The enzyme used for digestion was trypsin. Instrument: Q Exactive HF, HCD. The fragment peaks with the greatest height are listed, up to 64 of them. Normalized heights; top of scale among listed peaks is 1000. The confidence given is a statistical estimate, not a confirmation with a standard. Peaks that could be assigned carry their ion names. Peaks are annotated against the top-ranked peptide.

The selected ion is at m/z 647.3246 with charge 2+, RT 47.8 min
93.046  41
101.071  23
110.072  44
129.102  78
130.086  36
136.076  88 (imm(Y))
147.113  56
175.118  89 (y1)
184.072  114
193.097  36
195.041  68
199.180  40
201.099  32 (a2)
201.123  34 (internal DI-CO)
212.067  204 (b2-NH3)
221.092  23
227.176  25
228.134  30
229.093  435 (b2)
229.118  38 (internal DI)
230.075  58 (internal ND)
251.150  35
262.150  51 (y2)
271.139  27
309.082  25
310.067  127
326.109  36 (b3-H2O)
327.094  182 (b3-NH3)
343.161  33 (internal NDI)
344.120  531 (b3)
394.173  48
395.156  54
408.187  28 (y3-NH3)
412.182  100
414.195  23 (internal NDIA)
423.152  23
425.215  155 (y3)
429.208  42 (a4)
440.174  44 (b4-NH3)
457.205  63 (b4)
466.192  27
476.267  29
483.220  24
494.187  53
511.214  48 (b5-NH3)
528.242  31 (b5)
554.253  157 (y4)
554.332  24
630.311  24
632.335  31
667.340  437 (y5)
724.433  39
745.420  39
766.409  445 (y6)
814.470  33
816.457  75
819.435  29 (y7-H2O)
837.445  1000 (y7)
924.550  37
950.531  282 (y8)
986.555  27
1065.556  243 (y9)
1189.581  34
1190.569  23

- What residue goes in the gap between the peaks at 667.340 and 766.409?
  Gap 99.069: valine (V), residue mass 99.068.

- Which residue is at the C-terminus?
  Arginine, symbol R.

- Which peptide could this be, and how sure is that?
  NNDIAVLEYSR (confidence 0.99)

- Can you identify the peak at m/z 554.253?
  That peak, m/z 554.253, is y4: the last 4 residues (EYSR), charge 1+.